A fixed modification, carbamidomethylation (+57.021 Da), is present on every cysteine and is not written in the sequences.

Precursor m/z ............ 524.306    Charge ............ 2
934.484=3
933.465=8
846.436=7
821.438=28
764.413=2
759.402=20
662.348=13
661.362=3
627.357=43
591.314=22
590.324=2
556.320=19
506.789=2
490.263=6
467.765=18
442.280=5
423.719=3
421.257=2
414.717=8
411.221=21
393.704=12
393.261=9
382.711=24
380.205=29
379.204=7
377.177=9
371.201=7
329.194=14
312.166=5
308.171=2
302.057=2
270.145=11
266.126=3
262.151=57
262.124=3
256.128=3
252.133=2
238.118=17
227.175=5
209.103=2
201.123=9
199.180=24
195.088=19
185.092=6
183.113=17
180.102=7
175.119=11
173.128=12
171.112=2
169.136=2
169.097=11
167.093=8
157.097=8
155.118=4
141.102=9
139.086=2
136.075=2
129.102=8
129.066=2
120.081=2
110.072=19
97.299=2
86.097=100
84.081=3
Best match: ILGHANLPGR 0.99
Monoisotopic mass: 1046.5985 Da
Intensity explained: 52%
Cleavages seen: 8 of 9
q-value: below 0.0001
From protein: NAD(P) transhydrogenase subunit alpha part 1 (CCNA_03414, A0A0H3CC88)
Residues: 316-325
Neutral mass: 1046.597 Da
Order taken from the database: P8-G9
Explained peaks: y1 = 175.119; y3 = 329.194; y4 = 442.280; y5 = 556.320; y6 = 627.357; y7 = 764.413; y7^2 = 382.711; y8 = 821.438; y8^2 = 411.221; y9^2 = 467.765; b2 = 227.175; b4 = 421.257; y3-17 = 312.166; a2 = 199.180; a4 = 393.261; internal-GH-28 = 167.093; internal-LG = 171.112; internal-GH = 195.088; internal-HA = 209.103; internal-GHA = 266.126; internal-LGH = 308.171; imm. L/I = 86.097; imm. H = 110.072

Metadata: The sample was prepared from Caulobacter vibrioides. Sample details: strain: NA1000 derivative; material: cells; extract: anti-FLAG co-immunoprecipitation after formaldehyde crosslinking. The digesting enzyme was trypsin. Spectra were recorded on Q Exactive Plus using HCD fragmentation.